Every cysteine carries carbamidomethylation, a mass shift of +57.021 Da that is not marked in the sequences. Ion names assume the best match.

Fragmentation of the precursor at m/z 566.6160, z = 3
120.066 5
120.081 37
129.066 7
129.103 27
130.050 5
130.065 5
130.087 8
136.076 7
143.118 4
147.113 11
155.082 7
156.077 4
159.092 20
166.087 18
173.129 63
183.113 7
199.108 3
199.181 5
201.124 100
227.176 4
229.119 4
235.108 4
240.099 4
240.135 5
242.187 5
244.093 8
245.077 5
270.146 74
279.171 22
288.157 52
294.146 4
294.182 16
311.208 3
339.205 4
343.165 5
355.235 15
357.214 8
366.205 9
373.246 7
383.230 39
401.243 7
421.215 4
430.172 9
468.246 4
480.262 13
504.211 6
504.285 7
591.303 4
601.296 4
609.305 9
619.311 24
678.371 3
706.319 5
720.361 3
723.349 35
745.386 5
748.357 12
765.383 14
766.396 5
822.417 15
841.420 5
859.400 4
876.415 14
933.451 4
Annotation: 120.081 = immonium F | 129.103 = y1-H2O+ | 130.087 = y1-NH3+ | 147.113 = y1+ | 159.092 = immonium W | 242.187 = b2+ | 294.182 = y2+ | 339.205 = b3-H2O+ | 343.165 = internal VNE | 357.214 = b3+ | 430.172 = internal NEW | 480.262 = y3+ | 504.285 = b4+ | 601.296 = b5-H2O+ | 609.305 = y4+ | 619.311 = b5+ | 706.319 = y5-NH3+ | 720.361 = a6+ | 723.349 = y5+ | 748.357 = b6+ | 822.417 = y6+ | 876.415 = b7+ | 933.451 = y7-NH3+
Best hit: KLDFDEQVNEWFK
Assignment confidence: firm, 99%
Competing matches: n/a
Mods: none | Formula: C79H112N18O24 | Calculated monoisotopic mass: 1696.8097 Da | Mass error: +9.7 ppm | Intensity explained: 35% | Bond coverage: 11 of 12 | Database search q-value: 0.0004 | Stretches of unproven order: K1-L2

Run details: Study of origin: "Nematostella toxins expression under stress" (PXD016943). Species: Nematostella vectensis. Experimental condition: material: whole polyps (3 females pooled); strain: North Carolina population; treatment: control (20 °C, normal conditions). Protease: trypsin. Fragmentation was carried out by HCD, with Q Exactive as the instrument.